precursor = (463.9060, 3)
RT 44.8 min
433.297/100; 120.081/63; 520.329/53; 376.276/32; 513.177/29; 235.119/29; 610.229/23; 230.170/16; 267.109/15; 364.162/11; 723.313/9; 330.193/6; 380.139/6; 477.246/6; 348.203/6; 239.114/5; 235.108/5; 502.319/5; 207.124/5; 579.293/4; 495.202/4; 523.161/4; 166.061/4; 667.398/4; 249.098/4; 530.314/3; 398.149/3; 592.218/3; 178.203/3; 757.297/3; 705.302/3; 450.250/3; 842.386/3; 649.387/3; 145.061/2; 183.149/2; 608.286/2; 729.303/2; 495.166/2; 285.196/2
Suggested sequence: LPHEMDFSGK(tmt)
Posterior probability: 99%
PTMs: a TMT 6/10/11-plex tag on K10 | Elemental formula: C59[13C]4H97N14[15N]O18S | Intensity explained: 93% | Backbone bonds with an ion: 7 of 9 | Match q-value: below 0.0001 | Source protein: Glycine dehydrogenase (decarboxylating), mitochondrial (Gldc, Q91W43) | Location: 253-262 | Order not fixed by the main ion series: L1-H3
Assigned peaks: 376.276 y1, 433.297 y2, 520.329 y3, 667.398 y4, 348.203 b3, 477.246 b4, 608.286 b5, 723.313 b6, 502.319 y3-H2O, 649.387 y4-H2O, 330.193 b3-H2O, 705.302 b6-H2O, 183.149 a2, 145.061 int(SG), 207.124 int(PH-CO), 235.108 int(FS), 235.119 int(PH), 239.114 int(HE-CO), 249.098 int(HE-H2O), 267.109 int(HE), 364.162 int(PHE), 380.139 int(HEM-H2O), 398.149 int(HEM), 495.202 int(PHEM), 513.177 int(HEMD), 610.229 int(PHEMD), 757.297 int(PHEMDF), 120.081 Imm-F, 230.170 cleaved tag

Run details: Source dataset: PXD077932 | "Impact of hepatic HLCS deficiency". The biological material was derived from Mus musculus. The sample: run type: fraction series; material: liver; genotype: Hlcs floxed; time: 24 h fasted; tmt mix: eGFP-injected control and iCre-injected Hlcs liver knockout; fraction: 17. Digest: trypsin. Precursors were fragmented using HCD; instrument: Orbitrap Fusion Lumos.